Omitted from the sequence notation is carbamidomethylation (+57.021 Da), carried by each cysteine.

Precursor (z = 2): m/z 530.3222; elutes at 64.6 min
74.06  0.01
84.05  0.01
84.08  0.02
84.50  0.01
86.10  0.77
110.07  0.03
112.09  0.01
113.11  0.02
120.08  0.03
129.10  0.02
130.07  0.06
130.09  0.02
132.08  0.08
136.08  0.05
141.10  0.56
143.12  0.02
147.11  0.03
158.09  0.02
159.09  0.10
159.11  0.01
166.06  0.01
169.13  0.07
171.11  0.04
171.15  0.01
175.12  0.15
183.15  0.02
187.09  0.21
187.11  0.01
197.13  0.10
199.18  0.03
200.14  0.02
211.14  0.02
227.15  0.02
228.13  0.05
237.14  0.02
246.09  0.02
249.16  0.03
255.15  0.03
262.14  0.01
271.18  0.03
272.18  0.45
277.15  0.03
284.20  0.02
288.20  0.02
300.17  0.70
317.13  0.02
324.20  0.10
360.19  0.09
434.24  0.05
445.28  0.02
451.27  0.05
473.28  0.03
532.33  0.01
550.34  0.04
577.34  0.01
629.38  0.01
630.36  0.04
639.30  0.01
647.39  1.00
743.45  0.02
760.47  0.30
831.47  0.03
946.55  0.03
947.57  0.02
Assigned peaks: 175.12 (y1+ +R), 288.20 (y2+ +L), 451.27 (y3+ +Y), 550.34 (y4+ +V), 647.39 (y5+ +P), 324.20 (y5++), 760.47 (y6+ +I), 946.55 (y7+ +W), 300.17 (b2+ +LW), 158.09 (y1-NH3+), 271.18 (y2-NH3+), 434.24 (y3-NH3+), 532.33 (y4-H2O+), 630.36 (y5-NH3+), 743.45 (y6-NH3+), 272.18 (a2+), 169.13 (int. PV-CO), 183.15 (int. IP-CO), 197.13 (int. PV), 211.14 (int. IP), 249.16 (int. YL-CO), 277.15 (int. YL), 360.19 (int. PVY), 473.28 (int. IPVY), 86.10 (imm L/I), 112.09 (imm R-NH3), 136.08 (imm Y), 159.09 (imm W)
Plausible peptides: {"LWIPVYLR": "secure, 99%"}
PTMs: none
Chemical formula: C54H82N12O10
Calculated mass: 1058.6277 Da
Precursor mass error: +2.0 ppm
Matched intensity: 73%
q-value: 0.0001
Measured neutral mass: 1058.630 Da

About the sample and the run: The enzyme used for digestion was trypsin. Fragmented by HCD.